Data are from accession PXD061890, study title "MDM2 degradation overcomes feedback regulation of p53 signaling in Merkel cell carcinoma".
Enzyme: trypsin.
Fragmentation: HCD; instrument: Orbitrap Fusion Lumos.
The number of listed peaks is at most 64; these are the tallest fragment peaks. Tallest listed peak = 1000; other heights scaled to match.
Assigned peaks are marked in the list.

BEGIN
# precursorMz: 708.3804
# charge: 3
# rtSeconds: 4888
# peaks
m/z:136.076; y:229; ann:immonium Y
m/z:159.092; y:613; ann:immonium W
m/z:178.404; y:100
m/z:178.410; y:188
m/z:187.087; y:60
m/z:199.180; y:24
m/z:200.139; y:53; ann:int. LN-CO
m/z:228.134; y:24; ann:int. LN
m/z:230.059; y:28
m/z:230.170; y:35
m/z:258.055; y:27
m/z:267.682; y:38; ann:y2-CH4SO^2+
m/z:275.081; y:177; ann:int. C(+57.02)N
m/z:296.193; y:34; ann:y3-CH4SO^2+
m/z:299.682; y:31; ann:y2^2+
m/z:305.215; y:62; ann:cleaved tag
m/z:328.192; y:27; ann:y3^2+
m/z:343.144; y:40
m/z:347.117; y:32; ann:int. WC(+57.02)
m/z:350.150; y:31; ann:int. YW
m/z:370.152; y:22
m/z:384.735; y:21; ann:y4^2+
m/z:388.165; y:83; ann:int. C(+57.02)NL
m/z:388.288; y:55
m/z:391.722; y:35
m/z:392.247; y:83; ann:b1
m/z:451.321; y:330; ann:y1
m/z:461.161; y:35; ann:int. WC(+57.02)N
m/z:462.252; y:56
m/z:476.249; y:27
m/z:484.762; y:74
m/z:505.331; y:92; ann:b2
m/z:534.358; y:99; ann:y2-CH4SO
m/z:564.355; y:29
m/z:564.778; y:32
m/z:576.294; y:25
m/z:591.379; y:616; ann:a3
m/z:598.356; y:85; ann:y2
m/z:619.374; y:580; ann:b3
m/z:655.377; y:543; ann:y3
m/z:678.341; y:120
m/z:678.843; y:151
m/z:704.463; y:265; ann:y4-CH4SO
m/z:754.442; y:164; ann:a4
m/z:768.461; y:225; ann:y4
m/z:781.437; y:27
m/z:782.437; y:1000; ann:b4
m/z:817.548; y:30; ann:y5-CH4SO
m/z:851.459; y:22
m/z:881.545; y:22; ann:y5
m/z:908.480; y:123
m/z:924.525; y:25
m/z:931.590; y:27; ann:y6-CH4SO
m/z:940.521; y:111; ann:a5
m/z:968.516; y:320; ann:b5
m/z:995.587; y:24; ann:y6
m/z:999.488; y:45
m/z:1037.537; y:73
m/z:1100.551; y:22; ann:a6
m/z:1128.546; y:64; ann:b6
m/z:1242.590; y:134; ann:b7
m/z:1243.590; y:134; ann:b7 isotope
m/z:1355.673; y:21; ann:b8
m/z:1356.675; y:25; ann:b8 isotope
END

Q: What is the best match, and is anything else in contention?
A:
  (+304.21)-SLNYWC(+57.02)NLLGM(+15.99)K(+304.21)	0.99

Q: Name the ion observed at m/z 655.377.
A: What appears at m/z 655.377 is y3, namely the last 3 residues (GMK), charge 1+.

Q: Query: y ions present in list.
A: y1, y2, y3, y4, y5 and y6.